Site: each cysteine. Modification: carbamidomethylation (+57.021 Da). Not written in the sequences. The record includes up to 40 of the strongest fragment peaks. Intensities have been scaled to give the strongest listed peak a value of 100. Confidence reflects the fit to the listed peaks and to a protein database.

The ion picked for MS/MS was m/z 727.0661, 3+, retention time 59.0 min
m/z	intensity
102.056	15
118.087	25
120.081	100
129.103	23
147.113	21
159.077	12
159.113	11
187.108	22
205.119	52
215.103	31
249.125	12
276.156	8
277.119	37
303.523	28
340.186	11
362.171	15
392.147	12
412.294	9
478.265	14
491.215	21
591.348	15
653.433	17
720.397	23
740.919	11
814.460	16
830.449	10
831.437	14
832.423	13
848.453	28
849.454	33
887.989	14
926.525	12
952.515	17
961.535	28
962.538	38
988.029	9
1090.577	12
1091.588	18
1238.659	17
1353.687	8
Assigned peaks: {"118.087": "y1", "205.119": "y2", "276.156": "y3", "412.294": "b4", "653.433": "b6", "926.525": "b9", "740.919": "b14^2+", "814.460": "b15^2+", "887.989": "b16^2+", "952.515": "b17^2+", "988.029": "b18^2+", "187.108": "y2-H2O", "340.186": "int PLE", "102.056": "imm(E)", "120.081": "imm(F)"}
Suggested sequence: KAIVQLSADSKPLEFFEASV [fairly high, 90%]
PTMs: none | Theoretical neutral mass: 2178.1572 Da | Mass error: +8.8 ppm | Matched intensity: 41% | Backbone bonds with an ion: 9 of 19 | Protein: Large ribosomal subunit protein uL23 (rplW, A0ABT6TC19) | Neutral mass: 2178.176 Da | Residues whose order the peaks leave open: K1-V4, Q5-L6, S7-D9, S10-E14

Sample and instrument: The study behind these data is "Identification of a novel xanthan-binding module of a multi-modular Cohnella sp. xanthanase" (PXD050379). Material from Cohnella sp. was analysed. Culture supernatants in LDS buffer, short NuPAGE run, in-gel trypsin digestion; nanoLC C18 110 min gradient on Q Exactive HF-X, positive DDA HCD; MaxQuant LFQ. Sample details: strain: 56 VKM B-36720; genome: JAZDQE000000000; material: culture supernatant (secretome); extract: in-gel tryptic digest. Proteins were cut into peptides with trypsin. Note that fragmentation was by HCD.